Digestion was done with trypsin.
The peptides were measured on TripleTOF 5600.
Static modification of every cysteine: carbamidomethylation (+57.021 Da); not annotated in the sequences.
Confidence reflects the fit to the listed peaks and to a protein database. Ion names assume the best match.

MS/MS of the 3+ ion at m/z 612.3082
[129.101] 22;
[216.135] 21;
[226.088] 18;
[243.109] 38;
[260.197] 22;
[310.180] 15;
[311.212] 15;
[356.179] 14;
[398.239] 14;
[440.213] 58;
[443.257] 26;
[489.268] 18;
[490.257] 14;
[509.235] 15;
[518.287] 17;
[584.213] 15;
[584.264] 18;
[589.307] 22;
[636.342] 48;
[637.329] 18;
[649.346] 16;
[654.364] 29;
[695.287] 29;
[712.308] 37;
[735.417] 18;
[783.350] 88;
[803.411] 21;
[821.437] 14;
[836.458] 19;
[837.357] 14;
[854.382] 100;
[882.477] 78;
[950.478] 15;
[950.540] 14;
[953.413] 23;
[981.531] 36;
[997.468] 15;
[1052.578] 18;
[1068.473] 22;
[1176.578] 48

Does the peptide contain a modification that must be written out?
None.

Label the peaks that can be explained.
y2 = 310.18, y5 = 712.31, y6 = 783.35, y7 = 854.38, y9 = 1068.47, b2 = 216.14, b4 = 443.26, b6 = 654.36, b8 = 882.48, b9 = 981.53, b10 = 1052.58, y1-H2O = 129.10, y5-NH3 = 695.29, y7-NH3 = 837.36, b3-H2O = 311.21, b6-H2O = 636.34, b6-NH3 = 637.33, b10-NH3(2+) = 518.29, internal-QN = 243.11, internal-PNID = 440.21

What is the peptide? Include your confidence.
SKLNPNIDVAAQNCYK
Confidence: 0.99